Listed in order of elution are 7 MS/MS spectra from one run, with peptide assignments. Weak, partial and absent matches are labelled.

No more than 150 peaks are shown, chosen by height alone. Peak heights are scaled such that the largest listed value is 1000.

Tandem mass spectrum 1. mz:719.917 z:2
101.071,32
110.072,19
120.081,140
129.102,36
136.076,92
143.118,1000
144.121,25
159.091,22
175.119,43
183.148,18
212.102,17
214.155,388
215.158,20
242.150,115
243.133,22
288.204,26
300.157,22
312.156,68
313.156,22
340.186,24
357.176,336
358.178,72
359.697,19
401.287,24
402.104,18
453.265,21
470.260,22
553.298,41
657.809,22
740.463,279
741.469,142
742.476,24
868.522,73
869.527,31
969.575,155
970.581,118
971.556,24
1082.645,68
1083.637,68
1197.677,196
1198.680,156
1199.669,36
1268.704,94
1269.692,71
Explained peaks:
a1 143.118
a2 214.155
b3 357.176
y6 740.463
y10 1197.677
y10 isotope 1198.680
y8 969.575
y6 isotope 741.469
y8 isotope 970.581
b2 242.150
y11 1268.704
y7 868.522
b3 isotope 358.178
y9 1082.645
y1 175.119
b5-18 553.298
Q immonium 101.071
y7 isotope 869.527
y2 288.204
a1 isotope 144.121
y6 2nd isotope 742.476
y3 401.287
int(PLE) 340.186
b4 470.260
int(ADL) 300.157
int(LE) 243.133
a2 isotope 215.158
Possible sequences:
* (cam)-IADLTQPLEIIR 85%
Calculated monoisotopic mass: 1437.8191 Da
Measured neutral mass: 1437.819 Da

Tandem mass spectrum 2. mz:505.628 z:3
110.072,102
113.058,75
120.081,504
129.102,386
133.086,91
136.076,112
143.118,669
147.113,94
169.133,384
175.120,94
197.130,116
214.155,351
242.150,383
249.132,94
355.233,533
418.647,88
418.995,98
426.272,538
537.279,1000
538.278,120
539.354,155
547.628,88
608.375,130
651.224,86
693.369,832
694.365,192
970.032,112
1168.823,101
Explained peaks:
y5 537.279
y7 693.369
a1 143.118
b4 426.272
b3 355.233
F immonium 120.081
int(PV-28) 169.133
b2 242.150
a2 214.155
b5 539.354
b6-18 608.375
y5 isotope 538.278
int(PV) 197.130
y1 175.120
Possible sequences:
* (cam)-IALALSPVGVGAFSR 75%
Measured neutral mass: 1513.862 Da

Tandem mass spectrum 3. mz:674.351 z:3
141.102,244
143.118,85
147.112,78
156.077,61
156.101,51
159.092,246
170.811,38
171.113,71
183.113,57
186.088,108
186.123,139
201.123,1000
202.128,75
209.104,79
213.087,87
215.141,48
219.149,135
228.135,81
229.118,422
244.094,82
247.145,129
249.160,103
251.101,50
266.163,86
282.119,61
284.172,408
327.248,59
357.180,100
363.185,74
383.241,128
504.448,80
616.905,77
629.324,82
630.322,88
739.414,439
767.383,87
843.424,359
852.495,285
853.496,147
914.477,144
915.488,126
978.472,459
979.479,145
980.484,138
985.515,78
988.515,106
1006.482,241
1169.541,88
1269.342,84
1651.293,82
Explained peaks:
y6 739.414
y2 284.172
b8 843.424
y7 852.495
b9 1006.482
y7 isotope 853.496
y3 383.241
int(INE) 357.180
b10 1169.541
y2-18 266.163
b6 629.324
int(GLG) 228.135
y1 147.112
Possible sequences:
* K(cam)EGLGSVDYYINELVHK 65%
* (cam)-KEGLGSVDYYINELVHK 20%
The fragments leave the site open.
Measured neutral mass: 2020.031 Da

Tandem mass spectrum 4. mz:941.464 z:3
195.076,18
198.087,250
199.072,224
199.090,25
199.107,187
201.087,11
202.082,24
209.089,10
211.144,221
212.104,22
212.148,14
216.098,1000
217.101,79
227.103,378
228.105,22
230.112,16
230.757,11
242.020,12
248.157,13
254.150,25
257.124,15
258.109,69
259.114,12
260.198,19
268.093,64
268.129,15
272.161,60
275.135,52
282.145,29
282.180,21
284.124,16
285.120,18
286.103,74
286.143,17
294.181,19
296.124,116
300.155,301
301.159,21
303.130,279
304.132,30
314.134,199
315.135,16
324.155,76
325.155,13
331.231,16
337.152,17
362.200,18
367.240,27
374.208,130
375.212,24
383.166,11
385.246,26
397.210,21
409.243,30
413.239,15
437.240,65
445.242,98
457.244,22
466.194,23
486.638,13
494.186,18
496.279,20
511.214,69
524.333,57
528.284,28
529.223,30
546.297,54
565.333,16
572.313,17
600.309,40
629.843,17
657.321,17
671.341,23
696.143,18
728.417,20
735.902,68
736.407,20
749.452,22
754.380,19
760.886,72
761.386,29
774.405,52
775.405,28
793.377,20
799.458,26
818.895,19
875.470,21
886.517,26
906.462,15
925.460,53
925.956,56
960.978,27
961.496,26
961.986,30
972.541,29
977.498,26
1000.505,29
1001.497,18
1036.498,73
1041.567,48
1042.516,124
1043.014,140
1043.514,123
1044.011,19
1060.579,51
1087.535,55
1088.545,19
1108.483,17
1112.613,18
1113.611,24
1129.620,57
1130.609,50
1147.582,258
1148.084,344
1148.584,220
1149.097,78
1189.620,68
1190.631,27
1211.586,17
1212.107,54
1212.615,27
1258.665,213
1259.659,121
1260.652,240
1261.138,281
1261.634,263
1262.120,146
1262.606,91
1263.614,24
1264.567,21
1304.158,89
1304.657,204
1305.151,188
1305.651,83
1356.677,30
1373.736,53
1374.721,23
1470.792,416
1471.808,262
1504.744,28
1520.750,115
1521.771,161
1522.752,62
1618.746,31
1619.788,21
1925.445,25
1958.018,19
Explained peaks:
b2 216.098
y20^2+ isotope 1148.084
b3 303.130
y20^2+ 1147.582
b2-18 198.087
y22^2+ 1260.652
y20^2+ 2nd isotope 1148.584
y11 1258.665
y23^2+ isotope 1304.657
int(SPE) 314.134
y23^2+ 2nd isotope 1305.151
y18^2+ isotope 1043.014
int(PIY) 374.208
y18^2+ 1042.516
y18^2+ 2nd isotope 1043.514
y11 isotope 1259.659
int(SPE-18) 296.124
y13 1520.750
int(PIYA) 445.242
y23^2+ 1304.158
y23^2+ 3rd isotope 1305.651
b2 isotope 217.101
int(PEP) 324.155
y13^2+ 760.886
b5-18 511.214
int(PEPI) 437.240
y4-17 524.333
y10 1129.620
y16^2+ isotope 925.956
y21^2+ 1212.107
y16^2+ 925.460
a3 275.135
y9-17 1041.567
y14-17 1618.746
b3 isotope 304.132
y12-17 1356.677
b5 529.223
y13^2+ isotope 761.386
y17^2+ 960.978
y21^2+ isotope 1212.615
y7-17 799.458
b2-18 isotope 199.090
y10-17 isotope 1113.611
int(PIY) isotope 375.212
int(PEPIYA) 671.341
y6-17 728.417
y18^2+ 3rd isotope 1044.011
b3-18 285.120
y10-17 1112.613
y11^2+ 629.843
int(SPE) isotope 315.135
int(QAG) 257.124
int(PEP) isotope 325.155
Possible sequences:
* (cam)-SASPEPIYATIDFDEANQAGFPLRR 40%
Measured neutral mass: 2821.370 Da

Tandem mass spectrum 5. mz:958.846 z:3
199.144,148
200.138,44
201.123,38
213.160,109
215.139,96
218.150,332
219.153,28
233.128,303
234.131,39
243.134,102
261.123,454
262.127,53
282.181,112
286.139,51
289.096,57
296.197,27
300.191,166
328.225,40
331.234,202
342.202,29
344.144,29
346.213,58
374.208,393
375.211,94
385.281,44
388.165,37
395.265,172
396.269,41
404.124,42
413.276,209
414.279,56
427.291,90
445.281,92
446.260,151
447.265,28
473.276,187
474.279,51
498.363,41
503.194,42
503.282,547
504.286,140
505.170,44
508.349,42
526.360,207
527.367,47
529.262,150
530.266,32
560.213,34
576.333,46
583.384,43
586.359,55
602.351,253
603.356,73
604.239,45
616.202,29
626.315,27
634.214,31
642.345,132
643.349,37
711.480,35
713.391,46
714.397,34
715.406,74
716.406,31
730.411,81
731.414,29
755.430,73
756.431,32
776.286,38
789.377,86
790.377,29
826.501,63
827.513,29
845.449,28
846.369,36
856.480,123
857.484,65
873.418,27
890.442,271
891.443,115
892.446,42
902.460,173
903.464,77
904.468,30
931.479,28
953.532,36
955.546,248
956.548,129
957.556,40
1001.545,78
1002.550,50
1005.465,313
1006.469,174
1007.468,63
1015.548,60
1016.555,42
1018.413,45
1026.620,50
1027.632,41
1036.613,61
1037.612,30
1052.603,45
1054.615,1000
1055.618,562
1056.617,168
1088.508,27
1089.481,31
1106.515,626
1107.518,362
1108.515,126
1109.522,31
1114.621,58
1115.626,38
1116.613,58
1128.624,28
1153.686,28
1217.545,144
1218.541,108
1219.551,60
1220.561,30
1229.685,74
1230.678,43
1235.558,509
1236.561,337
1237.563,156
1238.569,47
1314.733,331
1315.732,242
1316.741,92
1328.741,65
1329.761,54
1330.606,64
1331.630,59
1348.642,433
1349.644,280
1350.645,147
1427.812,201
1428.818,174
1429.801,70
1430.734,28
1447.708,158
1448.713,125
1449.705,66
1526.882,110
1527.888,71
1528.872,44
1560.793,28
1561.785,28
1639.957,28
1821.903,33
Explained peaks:
b10 1054.615
y10 1106.515
b10 isotope 1055.618
y5 503.282
y11 1235.558
int(PY) 261.123
y12 1348.642
int(PYL) 374.208
y10 isotope 1107.518
y11 isotope 1236.561
y2 218.150
b12 1314.733
y9 1005.465
int(PY-28) 233.128
y12 isotope 1349.644
y8 890.442
y6 602.351
b9 955.546
b12 isotope 1315.732
b4 413.276
b5 526.360
y3 331.234
b13 1427.812
int(VPYL) 473.276
b13 isotope 1428.818
y9 isotope 1006.469
b4-18 395.265
b10 2nd isotope 1056.617
b3 300.191
y13 1447.708
y11 2nd isotope 1237.563
y4 446.260
b2 199.144
y12 2nd isotope 1350.645
y11-18 1217.545
y5 isotope 504.286
b9 isotope 956.548
y10 2nd isotope 1108.515
y13 isotope 1448.713
y8 isotope 891.443
b3-18 282.181
b14 1526.882
int(LV) 213.160
y11-18 isotope 1218.541
int(LE) 243.134
int(TL) 215.139
int(PYL) isotope 375.211
b12 2nd isotope 1316.741
int(VTLI) 427.291
y7 730.411
int(PYLVLE) 715.406
b14-17^2+ 755.430
y6 isotope 603.356
b14 isotope 1527.888
y13 2nd isotope 1449.705
b8 826.501
y9 2nd isotope 1007.468
b10-18 1036.613
y11-18 2nd isotope 1219.551
int(C(cam)Q) 289.096
b4 isotope 414.279
int(PYLVL) 586.359
int(PY) isotope 262.127
int(VPYL) isotope 474.279
int(GDI) 286.139
a10 1026.620
b5 isotope 527.367
y11 3rd isotope 1238.569
b11^2+ 576.333
y2-18 200.138
int(TDC(cam)Q) 505.170
a4 385.281
b6 583.384
int(DC(cam)QV) 503.194
int(DC(cam)Q) 404.124
b5-18 508.349
y8 2nd isotope 892.446
a10 isotope 1027.632
b4-18 isotope 396.269
a5 498.363
b9 2nd isotope 957.556
int(TLI) 328.225
int(PY-28) isotope 234.131
y2-17 201.123
int(C(cam)QV) 388.165
b7 711.480
int(PYLVLE) isotope 716.406
y10 3rd isotope 1109.522
y10-17 1089.481
b10-18 isotope 1037.612
y11-18 3rd isotope 1220.561
y7 isotope 731.414
int(VLE) 342.202
int(DEV) 344.144
y2 isotope 219.153
y14 1560.793
y14 isotope 1561.785
b15 1639.957
y4 isotope 447.265
y8-17 873.418
y10-18 1088.508
Possible sequences:
* VVTLIGKDEVPYLVLETDC(cam)QVGDIAK 75%
Measured neutral mass: 2873.516 Da

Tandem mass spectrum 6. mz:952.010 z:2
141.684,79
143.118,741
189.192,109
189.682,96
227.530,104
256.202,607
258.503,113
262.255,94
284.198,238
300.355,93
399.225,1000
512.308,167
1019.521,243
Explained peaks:
b3 399.225
a1 143.118
a2 256.202
y9 1019.521
b2 284.198
b4 512.308
Possible sequences:
* (cam)-LIDIISATPETVDSLMK 40%
Measured neutral mass: 1902.005 Da

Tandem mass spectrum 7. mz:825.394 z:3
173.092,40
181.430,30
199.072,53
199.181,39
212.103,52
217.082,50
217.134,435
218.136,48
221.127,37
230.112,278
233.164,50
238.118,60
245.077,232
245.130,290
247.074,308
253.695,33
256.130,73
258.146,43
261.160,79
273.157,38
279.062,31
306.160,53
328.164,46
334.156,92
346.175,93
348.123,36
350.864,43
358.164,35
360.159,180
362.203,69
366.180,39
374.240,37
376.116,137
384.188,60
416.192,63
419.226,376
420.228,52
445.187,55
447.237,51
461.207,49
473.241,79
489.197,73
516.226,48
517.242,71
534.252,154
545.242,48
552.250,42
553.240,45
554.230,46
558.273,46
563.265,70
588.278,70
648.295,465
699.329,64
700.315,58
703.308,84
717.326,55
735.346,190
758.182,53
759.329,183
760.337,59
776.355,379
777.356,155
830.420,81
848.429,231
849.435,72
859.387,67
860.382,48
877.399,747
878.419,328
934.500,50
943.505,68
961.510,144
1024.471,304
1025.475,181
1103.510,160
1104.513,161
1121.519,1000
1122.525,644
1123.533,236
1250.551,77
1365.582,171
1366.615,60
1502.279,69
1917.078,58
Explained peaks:
y10 1121.519
y8 877.399
y10 isotope 1122.525
y6 648.295
int(PF-28) 217.134
y7 776.355
y4 419.226
y9 1024.471
int(PF) 245.130
int(TQ) 230.112
y10 2nd isotope 1123.533
int(DE) 245.077
b7 848.429
b6 735.346
y7-17 759.329
y9 isotope 1025.475
y12 1365.582
y10-18 isotope 1104.513
y10-18 1103.510
y7 isotope 777.356
y5 534.252
b8 961.510
int(PFT) 346.175
int(WF) 334.156
int(PFTQND) 703.308
b7-18 830.420
int(FI) 261.160
y11 1250.551
int(DEPF) 489.197
b3-18 256.130
b7 isotope 849.435
int(TTQW) 517.242
b5 588.278
int(TQWF) 563.265
y3 362.203
b8-18 943.505
y8-18 859.387
int(TQW) 416.192
b4-18 384.188
y7-17 isotope 760.337
b6-18 717.326
int(WF-28) 306.160
y4 isotope 420.228
int(TQ-18) 212.103
int(WFI) 447.237
int(DE-28) 217.082
int(FI-28) 233.164
int(PF-28) isotope 218.136
int(PFT-18) 328.164
y2-17 258.146
b2 173.092
Possible sequences:
* ATTQWFILM(ox)DEPFTQNDGSQK at M+1 90%
Calculated monoisotopic mass: 2472.1267 Da
Measured neutral mass: 2473.160 Da (M+1 peak)

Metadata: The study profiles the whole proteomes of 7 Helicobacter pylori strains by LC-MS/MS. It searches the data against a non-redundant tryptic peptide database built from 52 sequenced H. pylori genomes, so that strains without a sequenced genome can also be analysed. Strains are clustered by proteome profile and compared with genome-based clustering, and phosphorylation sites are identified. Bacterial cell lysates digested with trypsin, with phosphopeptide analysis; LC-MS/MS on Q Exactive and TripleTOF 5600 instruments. Sample details: organism: Helicobacter pylori. Digested with trypsin.